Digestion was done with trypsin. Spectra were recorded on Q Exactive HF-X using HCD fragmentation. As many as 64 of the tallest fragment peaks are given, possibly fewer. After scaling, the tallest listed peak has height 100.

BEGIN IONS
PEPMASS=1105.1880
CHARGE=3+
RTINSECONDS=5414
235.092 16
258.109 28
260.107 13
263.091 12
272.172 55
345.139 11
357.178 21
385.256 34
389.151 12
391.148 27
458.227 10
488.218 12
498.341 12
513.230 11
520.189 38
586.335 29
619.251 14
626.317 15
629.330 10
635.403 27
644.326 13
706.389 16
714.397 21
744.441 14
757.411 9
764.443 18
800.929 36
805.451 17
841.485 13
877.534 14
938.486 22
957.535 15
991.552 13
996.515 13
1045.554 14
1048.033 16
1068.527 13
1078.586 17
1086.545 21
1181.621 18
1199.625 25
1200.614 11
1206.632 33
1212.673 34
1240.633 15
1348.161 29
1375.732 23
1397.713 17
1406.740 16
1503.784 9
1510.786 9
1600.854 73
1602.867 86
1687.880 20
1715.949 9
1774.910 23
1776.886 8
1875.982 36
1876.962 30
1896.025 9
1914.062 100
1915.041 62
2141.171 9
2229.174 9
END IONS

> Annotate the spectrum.
272.172,y2 +PR
385.256,y3 +I
498.341,y4 +I
635.403,y5 +H
764.443,y6 +E
877.534,y7 +L
1212.673,y10 +STF
1375.732,y11 +Y
1503.784,y12 +Q
1600.854,y13 +P
800.929,y13(2+)
1687.880,y14 +S
1774.910,y15 +S
1875.982,y16 +T
938.486,y16(2+)
1348.161,y23(2+)
263.091,b2 +MM
391.148,b3 +Q
520.189,b4 +E
619.251,b5 +V
235.092,a2
258.109,internal-QE
260.107,internal-MQ
357.178,internal-QEV
389.151,internal-MQE
488.218,internal-MQEV

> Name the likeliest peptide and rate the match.
MMQEVSENFENVTSSPQYSTFLEHIIPR 99%

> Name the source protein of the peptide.
Transformation/transcription domain-associated protein (Q8BW25), residues 41 to 68; it is shared, with other genes numbering 1.

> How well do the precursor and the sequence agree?
The calculated value is m/z 1105.1883, and the resulting error is -0.3 ppm.

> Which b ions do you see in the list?
b2, b3, b4 and b5.

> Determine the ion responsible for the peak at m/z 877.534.
m/z 877.534: y7, the last 7 residues (LEHIIPR), charge 1+.